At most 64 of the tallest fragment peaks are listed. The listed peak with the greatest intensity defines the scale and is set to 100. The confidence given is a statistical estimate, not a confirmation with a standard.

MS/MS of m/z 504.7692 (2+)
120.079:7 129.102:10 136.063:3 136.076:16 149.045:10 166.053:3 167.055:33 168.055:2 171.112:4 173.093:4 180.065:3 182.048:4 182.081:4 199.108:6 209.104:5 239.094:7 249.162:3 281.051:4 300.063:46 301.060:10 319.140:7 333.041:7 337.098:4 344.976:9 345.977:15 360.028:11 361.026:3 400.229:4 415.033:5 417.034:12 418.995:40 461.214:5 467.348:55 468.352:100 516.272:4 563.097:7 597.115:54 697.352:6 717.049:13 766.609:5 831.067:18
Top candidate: TPLHVAAHY
Est. probability: 90%
Lower-ranked matches: n/a
Mods: none; Formula: C47H69N13O12; Monoisotopic mass: 1007.5189 Da; Precursor error: +4.9 ppm; Intensity explained: 7%; Bond coverage: 4 of 8; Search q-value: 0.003; Observed mass: 1007.524 Da; Stretches of unproven order: T1-P2, L3-V5
Fragment matches: imm. Y at 136.076 | a(2) at 171.112 | y(1) at 182.081 | b(2) at 199.108 | y(2) at 319.140 | y(4) at 461.214

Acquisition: The sample under study is from Homo sapiens. Sample conditions: strain: C1R.B*35:01; material: B-lymphoblastoid cells; genotype: transfected with HLA-B*35:01; treatment: uninfected; extract: HLA class I peptides immunopurified with W6/32 antibody; fraction: pool 3. Data were acquired on peptides that had not been treated with a protease. The data come from Q Exactive.